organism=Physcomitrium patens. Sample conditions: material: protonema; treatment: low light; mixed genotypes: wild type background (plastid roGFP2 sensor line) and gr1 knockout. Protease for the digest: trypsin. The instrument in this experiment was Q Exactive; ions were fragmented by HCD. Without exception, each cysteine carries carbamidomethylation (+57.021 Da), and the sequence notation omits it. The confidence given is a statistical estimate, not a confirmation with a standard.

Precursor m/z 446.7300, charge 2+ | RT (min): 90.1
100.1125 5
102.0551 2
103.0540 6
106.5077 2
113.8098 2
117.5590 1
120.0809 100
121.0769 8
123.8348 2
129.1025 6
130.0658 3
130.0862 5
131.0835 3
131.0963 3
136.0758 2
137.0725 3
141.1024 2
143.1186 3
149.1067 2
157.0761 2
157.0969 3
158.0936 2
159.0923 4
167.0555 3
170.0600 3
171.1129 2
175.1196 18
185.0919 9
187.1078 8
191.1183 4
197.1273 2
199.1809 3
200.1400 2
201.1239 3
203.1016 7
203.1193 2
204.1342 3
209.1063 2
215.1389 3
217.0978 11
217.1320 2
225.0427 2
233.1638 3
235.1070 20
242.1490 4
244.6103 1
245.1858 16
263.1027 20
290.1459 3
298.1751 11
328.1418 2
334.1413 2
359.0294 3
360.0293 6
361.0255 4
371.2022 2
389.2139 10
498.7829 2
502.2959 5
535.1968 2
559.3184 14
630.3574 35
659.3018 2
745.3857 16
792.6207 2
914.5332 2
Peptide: FDAGIVDR (very high)
Mods: none; Chemical formula: C39H61N11O13; Share of listed intensity explained: 58%; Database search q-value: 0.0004; Taxon: Physcomitrium patens; Precursor neutral mass: 891.445 Da
Interpreted peaks: 120.08 is Imm-F; 630.36 is y6; 263.10 is b2; 235.11 is a2; 175.12 is y1; 745.39 is y7; 559.32 is y5; 389.21 is y3; 502.30 is y4; 242.15 is internal-AGI; 290.15 is y2; 143.12 is internal-GI-CO; 171.11 is internal-GI; 371.20 is y3-H2O; 158.09 is y1-NH3; 334.14 is b3